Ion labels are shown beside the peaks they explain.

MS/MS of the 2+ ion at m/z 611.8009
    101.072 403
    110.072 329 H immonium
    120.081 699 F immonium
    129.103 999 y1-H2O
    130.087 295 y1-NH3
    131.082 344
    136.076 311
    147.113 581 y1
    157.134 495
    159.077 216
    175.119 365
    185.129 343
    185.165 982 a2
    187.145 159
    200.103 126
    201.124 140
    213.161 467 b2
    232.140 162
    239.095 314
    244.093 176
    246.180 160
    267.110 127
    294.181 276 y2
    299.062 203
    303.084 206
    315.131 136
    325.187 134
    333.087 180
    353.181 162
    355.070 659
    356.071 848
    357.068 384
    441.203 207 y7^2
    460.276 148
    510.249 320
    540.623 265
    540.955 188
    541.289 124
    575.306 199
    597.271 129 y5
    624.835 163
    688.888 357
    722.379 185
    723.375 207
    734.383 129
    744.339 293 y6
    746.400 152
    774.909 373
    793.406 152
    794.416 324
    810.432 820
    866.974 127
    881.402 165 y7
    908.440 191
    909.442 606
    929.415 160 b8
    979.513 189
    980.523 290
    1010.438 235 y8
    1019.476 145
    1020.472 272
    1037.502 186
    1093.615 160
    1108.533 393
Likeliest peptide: LVEHFCAEFK - 99%
Mods: none
Elemental formula: C57H83N13O15S
Error: +1.6 ppm
Intensity explained: 30%
Bond coverage: 6 of 9
Observed mass: 1221.587 Da
Residues the ladder does not order: L1-V2, C6-E8

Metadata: Organism: Homo sapiens. Sample conditions: material: brain tissue; clinical group: idiopathic Parkinson's disease. Digested with trypsin. Acquisition details: instrument Q Exactive HF, fragmentation HCD.